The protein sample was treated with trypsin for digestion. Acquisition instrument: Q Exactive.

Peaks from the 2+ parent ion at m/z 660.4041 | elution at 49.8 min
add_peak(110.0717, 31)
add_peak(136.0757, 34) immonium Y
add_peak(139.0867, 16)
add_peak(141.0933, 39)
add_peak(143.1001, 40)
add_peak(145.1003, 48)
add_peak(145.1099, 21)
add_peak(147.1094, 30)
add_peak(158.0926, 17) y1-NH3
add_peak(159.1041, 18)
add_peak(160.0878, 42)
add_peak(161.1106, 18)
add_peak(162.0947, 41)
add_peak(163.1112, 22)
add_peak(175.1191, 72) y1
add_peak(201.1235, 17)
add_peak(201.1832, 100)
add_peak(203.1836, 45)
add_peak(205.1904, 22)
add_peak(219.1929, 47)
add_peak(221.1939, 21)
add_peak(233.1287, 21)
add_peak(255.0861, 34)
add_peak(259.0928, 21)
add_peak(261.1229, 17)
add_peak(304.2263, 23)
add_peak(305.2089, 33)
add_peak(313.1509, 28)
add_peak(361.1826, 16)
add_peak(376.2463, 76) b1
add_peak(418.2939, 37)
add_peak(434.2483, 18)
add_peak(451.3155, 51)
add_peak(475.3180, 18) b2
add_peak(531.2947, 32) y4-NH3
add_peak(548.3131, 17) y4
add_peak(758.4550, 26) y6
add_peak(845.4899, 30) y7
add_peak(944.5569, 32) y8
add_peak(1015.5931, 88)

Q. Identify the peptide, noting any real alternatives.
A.
- (+304.21)-AVSPLPYLR, 0.99

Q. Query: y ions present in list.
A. y1, y4, y6, y7 and y8.

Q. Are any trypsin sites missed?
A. None were missed.

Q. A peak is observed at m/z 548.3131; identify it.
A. m/z 548.3131, ion y4, the last 4 residues (PYLR), charge 1+.

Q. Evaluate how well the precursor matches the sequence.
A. The m/z should be 660.4031 in theory, so the error is +1.6 ppm.